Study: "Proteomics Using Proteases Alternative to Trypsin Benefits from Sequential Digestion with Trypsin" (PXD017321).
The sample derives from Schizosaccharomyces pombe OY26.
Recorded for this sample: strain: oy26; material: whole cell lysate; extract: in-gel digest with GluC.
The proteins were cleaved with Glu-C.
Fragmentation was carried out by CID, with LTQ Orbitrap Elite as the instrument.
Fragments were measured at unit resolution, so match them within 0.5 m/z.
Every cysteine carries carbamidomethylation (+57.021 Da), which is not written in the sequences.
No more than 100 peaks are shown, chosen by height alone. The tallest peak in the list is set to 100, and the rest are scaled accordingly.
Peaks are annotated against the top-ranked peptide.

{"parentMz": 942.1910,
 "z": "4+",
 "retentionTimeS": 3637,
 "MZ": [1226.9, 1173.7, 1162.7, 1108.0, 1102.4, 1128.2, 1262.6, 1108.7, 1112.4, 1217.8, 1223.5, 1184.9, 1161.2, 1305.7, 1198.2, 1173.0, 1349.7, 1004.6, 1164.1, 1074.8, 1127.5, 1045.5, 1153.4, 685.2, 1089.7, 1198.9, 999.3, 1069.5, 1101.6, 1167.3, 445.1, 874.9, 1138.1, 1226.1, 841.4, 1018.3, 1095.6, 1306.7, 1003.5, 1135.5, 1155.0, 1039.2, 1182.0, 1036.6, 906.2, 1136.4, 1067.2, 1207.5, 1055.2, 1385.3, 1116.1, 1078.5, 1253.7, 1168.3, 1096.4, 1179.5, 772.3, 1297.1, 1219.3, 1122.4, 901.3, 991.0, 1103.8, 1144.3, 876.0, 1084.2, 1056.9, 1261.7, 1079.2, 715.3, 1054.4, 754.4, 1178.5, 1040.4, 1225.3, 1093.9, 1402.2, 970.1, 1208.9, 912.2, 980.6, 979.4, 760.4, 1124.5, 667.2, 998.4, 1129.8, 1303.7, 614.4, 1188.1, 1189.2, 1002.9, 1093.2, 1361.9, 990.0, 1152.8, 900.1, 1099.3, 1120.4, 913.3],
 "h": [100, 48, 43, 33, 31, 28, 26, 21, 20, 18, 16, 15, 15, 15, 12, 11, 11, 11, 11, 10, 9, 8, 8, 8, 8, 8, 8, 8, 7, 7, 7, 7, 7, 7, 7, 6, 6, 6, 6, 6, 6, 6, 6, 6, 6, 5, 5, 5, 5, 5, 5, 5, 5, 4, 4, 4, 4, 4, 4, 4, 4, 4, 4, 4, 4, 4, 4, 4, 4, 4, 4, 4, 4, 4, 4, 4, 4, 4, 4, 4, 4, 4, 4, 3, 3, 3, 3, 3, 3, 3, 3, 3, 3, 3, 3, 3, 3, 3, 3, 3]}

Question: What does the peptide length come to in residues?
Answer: Number of residues: 37.

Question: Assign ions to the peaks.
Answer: 760.4 y_7, 1003.5 y_9, 1074.8 y_10, 1112.4 y_20^2, 1162.7 y_21^2, 1198.2 y_22^2, 1226.9 y_23^2, 1305.7 y_25^2, 1128.2 y_33^3, 1161.2 y_34^3, 1184.9 y_35^3, 715.3 b_7, 998.4 b_10, 1069.5 b_11, 1108.0 b_33^3, 1173.7 b_35^3, 1045.5 y_19-18^2, 1153.4 y_21-18^2, 1217.8 y_23-18^2, 1108.7 b_23-18^2

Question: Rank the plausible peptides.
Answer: VDAVSKDGPEASSAGATDEDDSERKSSAKDLTTPVTE
Estimated probability: 99%

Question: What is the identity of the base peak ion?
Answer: Ion y_23^2 is the peak at m/z 1226.9: the last 23 residues (GATDEDDSERKSSAKDLTTPVTE), charge 2+.